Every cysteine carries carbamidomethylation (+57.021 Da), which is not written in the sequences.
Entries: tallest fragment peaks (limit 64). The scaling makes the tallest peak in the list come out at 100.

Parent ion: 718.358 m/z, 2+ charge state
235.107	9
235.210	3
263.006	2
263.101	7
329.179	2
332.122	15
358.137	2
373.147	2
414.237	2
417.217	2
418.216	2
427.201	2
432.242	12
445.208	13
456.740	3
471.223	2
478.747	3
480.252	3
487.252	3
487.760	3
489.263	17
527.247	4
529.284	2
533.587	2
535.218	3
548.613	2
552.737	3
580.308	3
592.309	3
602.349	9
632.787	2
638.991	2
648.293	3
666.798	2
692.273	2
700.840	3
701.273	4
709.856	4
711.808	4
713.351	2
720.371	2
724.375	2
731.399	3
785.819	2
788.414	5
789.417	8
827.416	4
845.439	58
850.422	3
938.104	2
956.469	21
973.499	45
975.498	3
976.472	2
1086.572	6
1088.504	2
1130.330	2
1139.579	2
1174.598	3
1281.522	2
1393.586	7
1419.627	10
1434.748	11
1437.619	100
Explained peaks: 432.24 [y4]; 489.26 [y5 +G]; 602.35 [y6 +L]; 731.40 [y7 +E]; 788.41 [y8 +G]; 845.44 [y9 +G]; 973.50 [y10 +Q]; 487.25 [y10^2]; 1086.57 [y11 +I]; 263.10 [b2 +DF]; 648.29 [b6]; 414.24 [y4-H2O]; 827.42 [y9-H2O]; 956.47 [y10-NH3]; 478.75 [y10-NH3^2]; 332.12 [b3-H2O]; 445.21 [b4-H2O]; 235.11 [a2]; 709.86 [precursor-NH3^2]; 329.18 [SIQ internal]
Best match: DFSIQGGELGPTSK, probability 99%
Explained intensity: 51% | Backbone bonds with an ion: 9 of 13 | Protein match: Long-chain-fatty-acid--CoA ligase ACSBG2 (Acsbg2, Q2XU92) | Organism: Mus musculus | Neutral mass: 1434.701 Da

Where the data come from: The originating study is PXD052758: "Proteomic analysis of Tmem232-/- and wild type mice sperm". The specimen is from Mus musculus. Digestion was done with trypsin. MS/MS acquired on timsTOF Pro. Processing: isotope clusters collapsed and converted to charge 1; other peaks left as measured.